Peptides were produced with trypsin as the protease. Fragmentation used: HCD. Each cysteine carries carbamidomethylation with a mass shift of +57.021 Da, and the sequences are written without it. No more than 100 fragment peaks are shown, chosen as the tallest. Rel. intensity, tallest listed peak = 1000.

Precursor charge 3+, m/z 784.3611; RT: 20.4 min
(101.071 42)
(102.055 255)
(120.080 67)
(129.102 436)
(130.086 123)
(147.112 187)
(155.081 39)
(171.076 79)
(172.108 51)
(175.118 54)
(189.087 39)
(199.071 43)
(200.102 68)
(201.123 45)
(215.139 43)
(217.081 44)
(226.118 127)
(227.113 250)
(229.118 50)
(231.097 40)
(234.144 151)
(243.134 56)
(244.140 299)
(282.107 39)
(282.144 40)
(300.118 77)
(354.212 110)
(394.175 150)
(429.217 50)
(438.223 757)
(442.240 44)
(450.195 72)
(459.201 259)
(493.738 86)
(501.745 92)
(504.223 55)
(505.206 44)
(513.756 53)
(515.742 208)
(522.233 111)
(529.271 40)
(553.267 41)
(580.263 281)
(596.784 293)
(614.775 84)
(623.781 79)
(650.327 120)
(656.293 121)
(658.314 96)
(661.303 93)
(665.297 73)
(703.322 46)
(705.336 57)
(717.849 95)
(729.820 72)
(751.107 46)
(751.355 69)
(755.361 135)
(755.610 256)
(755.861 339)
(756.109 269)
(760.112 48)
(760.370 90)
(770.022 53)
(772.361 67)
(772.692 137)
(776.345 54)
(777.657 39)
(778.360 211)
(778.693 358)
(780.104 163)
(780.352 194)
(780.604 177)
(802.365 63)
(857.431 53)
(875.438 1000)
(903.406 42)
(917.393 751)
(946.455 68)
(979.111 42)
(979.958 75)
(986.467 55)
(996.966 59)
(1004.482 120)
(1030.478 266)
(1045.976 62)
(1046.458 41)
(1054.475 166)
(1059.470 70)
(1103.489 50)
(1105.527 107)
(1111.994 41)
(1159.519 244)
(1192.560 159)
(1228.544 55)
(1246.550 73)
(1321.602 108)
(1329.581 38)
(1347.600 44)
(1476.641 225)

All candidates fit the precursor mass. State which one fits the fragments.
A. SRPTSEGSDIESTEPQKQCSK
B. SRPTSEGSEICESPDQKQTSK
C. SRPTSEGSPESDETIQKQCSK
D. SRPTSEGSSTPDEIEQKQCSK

Option A.

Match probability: 0.99
Peak identities: 147.112 -> y1, 234.144 -> y2, 394.175 -> y3, 522.233 -> y4, 650.327 -> y5, 875.438 -> y7, 438.223 -> y7^2, 1004.482 -> y8, 1105.527 -> y9, 553.267 -> y9^2, 1192.560 -> y10, 596.784 -> y10^2, 1321.602 -> y11, 661.303 -> y11^2, 717.849 -> y12^2, 1054.475 -> y19^2, 703.322 -> y19^3, 244.140 -> b2, 442.240 -> b4, 529.271 -> b5, 658.314 -> b6, 802.365 -> b8, 917.393 -> b9, 459.201 -> b9^2, 1030.478 -> b10, 515.742 -> b10^2, 1159.519 -> b11, 580.263 -> b11^2, 1246.550 -> b12, 623.781 -> b12^2, 1347.600 -> b13, 1476.641 -> b14, 1059.470 -> b19^2, 129.102 -> y1-18, 130.086 -> y1-17, 504.223 -> y4-18, 505.206 -> y4-17, 760.370 -> y6-18, 857.431 -> y7-18, 429.217 -> y7-18^2, 986.467 -> y8-18, 493.738 -> y8-18^2, 227.113 -> b2-17, 450.195 -> b9-18^2, 1228.544 -> b12-18, 614.775 -> b12-18^2, 1329.581 -> b13-18, 665.297 -> b13-18^2, 729.820 -> b14-18^2, 778.360 -> p-18^3, 778.693 -> p-17^3, 171.076 -> int TS-18, 189.087 -> int TS, 199.071 -> int SE-18, 201.123 -> int DI-28, 215.139 -> int IE-28, 217.081 -> int SE, 226.118 -> int PQ, 229.118 -> int DI, 231.097 -> int TE, 243.134 -> int IE, 354.212 -> int PQK, 101.071 -> Imm-Q, 102.055 -> Imm-E